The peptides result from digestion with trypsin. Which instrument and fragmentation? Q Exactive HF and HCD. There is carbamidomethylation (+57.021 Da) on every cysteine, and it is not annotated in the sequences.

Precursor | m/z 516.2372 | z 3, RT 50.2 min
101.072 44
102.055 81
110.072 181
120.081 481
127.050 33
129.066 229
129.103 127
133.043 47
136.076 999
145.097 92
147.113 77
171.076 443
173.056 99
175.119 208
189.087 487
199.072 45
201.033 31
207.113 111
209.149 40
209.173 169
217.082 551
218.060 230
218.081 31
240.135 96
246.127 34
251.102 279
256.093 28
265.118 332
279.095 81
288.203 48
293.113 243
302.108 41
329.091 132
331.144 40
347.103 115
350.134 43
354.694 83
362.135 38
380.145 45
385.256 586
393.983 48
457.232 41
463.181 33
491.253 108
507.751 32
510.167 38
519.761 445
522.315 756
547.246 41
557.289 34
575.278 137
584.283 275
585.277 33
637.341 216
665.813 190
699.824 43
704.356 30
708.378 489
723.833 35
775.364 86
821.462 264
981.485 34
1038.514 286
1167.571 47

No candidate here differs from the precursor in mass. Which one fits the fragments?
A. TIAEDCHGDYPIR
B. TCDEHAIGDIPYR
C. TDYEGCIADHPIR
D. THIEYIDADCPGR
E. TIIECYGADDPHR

Answer: C

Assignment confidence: confident, 99%
Fragment annotation: y1 175.119, y2 288.203, y3 385.256, y4 522.315, y5 637.341, y6 708.378, y6++ 354.694, y7 821.462, y8 981.485, y8++ 491.253, y9 1038.514, y9++ 519.761, y10++ 584.283, y11++ 665.813, b2 217.082, b3 380.145, y10-H2O++ 575.278, b2-H2O 199.072, b3-H2O 362.135, a2 189.087, internal GC 218.060, internal DY-CO 251.102, internal YE-CO 265.118, internal DY 279.095, internal YE 293.113, internal EGC-H2O 329.091, internal GCI 331.144, internal EGC 347.103, internal YEG 350.134, internal YEGC 510.167, Imm-E 102.055, Imm-H 110.072, Imm-C(cam) 133.043, Imm-Y 136.076